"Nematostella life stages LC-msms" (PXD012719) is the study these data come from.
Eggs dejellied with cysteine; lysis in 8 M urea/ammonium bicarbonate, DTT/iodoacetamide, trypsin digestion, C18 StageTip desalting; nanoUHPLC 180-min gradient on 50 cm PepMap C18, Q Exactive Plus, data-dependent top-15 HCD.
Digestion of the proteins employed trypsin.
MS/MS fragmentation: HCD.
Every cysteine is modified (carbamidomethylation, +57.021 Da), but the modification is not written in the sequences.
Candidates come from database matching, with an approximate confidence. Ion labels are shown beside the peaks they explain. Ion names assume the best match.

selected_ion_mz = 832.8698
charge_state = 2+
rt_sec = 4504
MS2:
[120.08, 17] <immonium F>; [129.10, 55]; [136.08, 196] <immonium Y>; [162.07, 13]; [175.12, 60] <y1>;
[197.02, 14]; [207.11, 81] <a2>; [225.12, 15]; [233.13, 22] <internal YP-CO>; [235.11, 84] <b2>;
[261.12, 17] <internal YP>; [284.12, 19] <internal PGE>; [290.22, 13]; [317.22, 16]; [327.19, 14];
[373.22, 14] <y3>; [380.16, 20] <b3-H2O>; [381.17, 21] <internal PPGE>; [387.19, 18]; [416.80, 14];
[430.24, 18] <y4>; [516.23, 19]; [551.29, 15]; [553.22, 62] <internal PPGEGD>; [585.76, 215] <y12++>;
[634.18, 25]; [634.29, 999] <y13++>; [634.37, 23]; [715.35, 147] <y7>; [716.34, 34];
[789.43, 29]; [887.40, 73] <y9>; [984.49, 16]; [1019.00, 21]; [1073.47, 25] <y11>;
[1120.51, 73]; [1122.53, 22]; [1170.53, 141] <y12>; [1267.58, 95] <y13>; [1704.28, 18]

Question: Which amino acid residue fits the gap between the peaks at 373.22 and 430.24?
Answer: A gap of 57.02 fits glycine (G), residue mass 57.02.

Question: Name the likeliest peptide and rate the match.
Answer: SFYPPGEGDGPMGPTR
Probability correct: 0.99

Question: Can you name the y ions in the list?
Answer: y1, y3, y4, y7, y9, y11, y12 and y13.

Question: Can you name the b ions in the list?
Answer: b2.

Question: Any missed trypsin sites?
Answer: Zero missed sites.